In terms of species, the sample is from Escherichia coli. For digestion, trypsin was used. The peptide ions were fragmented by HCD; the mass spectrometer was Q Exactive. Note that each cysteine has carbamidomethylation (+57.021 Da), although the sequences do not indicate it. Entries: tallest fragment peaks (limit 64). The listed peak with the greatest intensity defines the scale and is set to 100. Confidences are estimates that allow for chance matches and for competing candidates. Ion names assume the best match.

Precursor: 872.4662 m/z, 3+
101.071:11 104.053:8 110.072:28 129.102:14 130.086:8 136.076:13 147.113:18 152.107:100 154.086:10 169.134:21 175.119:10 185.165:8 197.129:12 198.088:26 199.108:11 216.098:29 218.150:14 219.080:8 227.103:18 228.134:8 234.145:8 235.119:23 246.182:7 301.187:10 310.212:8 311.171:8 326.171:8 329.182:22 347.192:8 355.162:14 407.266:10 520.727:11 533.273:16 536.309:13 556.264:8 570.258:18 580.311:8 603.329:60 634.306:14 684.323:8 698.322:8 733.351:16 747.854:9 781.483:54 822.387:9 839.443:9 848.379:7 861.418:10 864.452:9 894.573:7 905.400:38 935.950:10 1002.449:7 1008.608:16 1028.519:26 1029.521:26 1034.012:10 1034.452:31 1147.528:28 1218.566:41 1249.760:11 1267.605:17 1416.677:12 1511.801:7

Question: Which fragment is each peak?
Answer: 781.483 y6, 110.072 immonium H, 169.134 a2, 570.258 b9²⁺, 147.113 y1, 1008.608 y8, 129.102 y1-H2O, 355.162 internal PEQ, 136.076 immonium Y, 536.309 internal PLK(cr)E, 197.129 b2, 101.071 immonium Q, 1249.760 y11, 407.266 internal PLK(cr), 861.418 b15²⁺, 747.854 b13²⁺, 839.443 y21³⁺, 326.171 b3, 130.086 y1-NH3, 894.573 y7, 246.182 y2, 1002.449 b8

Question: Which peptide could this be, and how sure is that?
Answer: VPEQYQQEHVQGAINIPLK(cr)EVK [99%]